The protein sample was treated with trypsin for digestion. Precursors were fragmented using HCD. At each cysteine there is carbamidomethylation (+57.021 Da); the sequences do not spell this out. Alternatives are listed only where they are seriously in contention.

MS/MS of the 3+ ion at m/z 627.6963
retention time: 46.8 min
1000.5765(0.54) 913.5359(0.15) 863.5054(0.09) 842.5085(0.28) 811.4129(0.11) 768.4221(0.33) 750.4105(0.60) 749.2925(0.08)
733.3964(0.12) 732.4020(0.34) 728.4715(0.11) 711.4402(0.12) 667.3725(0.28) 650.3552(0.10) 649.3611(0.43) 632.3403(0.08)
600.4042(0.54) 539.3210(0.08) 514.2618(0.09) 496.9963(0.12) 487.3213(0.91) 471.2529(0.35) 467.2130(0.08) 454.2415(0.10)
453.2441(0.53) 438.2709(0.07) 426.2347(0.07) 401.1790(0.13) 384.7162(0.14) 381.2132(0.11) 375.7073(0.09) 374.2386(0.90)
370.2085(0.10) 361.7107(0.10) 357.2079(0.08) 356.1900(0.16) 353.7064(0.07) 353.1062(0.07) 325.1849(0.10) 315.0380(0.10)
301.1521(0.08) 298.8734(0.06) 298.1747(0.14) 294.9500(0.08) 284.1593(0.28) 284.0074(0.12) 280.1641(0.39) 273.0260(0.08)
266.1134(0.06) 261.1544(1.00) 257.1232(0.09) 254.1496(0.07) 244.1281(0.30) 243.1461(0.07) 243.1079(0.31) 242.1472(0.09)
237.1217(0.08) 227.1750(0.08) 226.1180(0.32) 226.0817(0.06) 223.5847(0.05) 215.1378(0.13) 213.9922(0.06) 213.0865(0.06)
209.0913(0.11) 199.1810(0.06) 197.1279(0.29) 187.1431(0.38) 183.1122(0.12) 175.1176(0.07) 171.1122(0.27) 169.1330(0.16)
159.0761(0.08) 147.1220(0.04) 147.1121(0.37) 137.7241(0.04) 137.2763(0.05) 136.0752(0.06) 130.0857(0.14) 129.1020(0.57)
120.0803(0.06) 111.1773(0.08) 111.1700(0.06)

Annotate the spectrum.
  261.1544 y2
  487.3213 y4
  374.2386 y3
  750.4105 b8-H2O
  129.1020 y1-H2O
  600.4042 y5
  1000.5765 y9
  453.2441 b5-H2O
  649.3611 b7-H2O
  280.1641 internal-TPV-H2O
  187.1431 internal-TI-CO
  147.1121 y1
  471.2529 b5
  768.4221 b8
  243.1079 internal-NQ
  244.1281 y2-NH3
  197.1279 internal-PV
  667.3725 b7
  842.5085 y7
  171.1122 b2
  169.1330 internal-PV-CO
  356.1900 internal-NQI
  913.5359 y8
  130.0857 y1-NH3
  298.1747 internal-TPV
  215.1378 internal-TI
  401.1790 internal-SANQ
  711.4402 y6-NH3
  728.4715 y6
  650.3552 b7-NH3
  370.2085 b4
  257.1232 internal-GAQ
  242.1472 b3
  863.5054 b9-H2O
  227.1750 internal-II
  159.0761 internal-SA
  357.2079 y3-NH3
  426.2347 internal-QTPV
  243.1461 y2-H2O
  199.1810 internal-II-CO

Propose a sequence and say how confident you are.
LGAQTPVTISANQIILNK
Estimated probability: 0.99
Other contenders: none found

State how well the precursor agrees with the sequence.
The m/z calculates to 627.6983, so the error is -3.2 ppm.

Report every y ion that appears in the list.
y1, y2, y3, y4, y5, y6, y7, y8 and y9.

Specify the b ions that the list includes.
b2, b3, b4, b5, b7 and b8.

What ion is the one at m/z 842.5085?
That peak, m/z 842.5085, is y7: the last 7 residues (NQIILNK), charge 1+.